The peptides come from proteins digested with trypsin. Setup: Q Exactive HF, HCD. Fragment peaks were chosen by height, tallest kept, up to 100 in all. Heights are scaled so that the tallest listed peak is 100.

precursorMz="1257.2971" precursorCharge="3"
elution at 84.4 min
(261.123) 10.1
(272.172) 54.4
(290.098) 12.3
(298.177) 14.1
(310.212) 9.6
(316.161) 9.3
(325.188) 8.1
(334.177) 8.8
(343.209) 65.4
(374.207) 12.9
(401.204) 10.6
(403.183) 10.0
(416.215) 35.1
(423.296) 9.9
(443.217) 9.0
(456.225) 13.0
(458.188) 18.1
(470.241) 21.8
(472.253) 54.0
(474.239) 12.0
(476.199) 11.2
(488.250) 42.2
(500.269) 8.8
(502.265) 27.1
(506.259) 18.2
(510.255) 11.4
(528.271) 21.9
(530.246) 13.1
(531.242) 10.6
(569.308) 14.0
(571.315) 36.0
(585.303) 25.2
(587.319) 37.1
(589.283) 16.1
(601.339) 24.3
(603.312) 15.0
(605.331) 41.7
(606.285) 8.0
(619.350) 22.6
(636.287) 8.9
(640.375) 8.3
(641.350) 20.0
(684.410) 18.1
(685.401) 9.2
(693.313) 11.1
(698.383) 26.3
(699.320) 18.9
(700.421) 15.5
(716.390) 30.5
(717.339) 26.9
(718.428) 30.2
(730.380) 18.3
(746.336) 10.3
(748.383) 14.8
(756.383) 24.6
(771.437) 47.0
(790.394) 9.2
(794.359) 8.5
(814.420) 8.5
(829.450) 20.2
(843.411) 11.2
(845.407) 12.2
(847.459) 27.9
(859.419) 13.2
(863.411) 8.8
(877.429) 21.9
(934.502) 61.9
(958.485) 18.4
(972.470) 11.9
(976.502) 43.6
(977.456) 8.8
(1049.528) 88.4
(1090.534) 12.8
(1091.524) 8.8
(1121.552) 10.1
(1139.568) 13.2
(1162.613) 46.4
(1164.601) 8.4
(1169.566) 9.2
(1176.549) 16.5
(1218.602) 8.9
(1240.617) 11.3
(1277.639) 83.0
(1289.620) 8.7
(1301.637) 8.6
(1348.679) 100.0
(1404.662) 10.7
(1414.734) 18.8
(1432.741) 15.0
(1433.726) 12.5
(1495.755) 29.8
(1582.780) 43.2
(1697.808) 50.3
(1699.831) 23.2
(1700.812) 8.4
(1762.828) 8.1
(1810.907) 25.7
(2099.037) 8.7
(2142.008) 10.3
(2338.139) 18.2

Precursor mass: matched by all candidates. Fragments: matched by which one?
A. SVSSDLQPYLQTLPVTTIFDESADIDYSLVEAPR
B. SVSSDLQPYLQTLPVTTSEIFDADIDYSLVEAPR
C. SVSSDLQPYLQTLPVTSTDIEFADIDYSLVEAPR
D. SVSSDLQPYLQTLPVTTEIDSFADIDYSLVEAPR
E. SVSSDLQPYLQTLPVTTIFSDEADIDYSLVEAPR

Best fit: D

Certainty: high, 99%
Peaks accounted for: y2 (272.172); y3 (343.209); y4 (472.253); y5 (571.315); y6 (684.410); y7 (771.437); y8 (934.502); y9 (1049.528); y10 (1162.613); y11 (1277.639); y12 (1348.679); y13 (1495.755); y13(2+) (748.383); y14 (1582.780); y15 (1697.808); y16 (1810.907); y19 (2142.008); y21 (2338.139); y21(2+) (1169.566); b5 (476.199); b6 (589.283); b7 (717.339); b9 (977.456); b10 (1090.534); b11 (1218.602); b13 (1432.741); b5-18 (458.188); b12-18 (1301.637); b13-18 (1414.734); PY internal (261.123); SSD internal (290.098); PVT internal (298.177); LPV internal (310.212); PYL internal (374.207); SSDL internal (403.183); LQPY internal (502.265); YLQT internal (506.259); PYLQT internal (603.312); PVTTEI internal (641.350)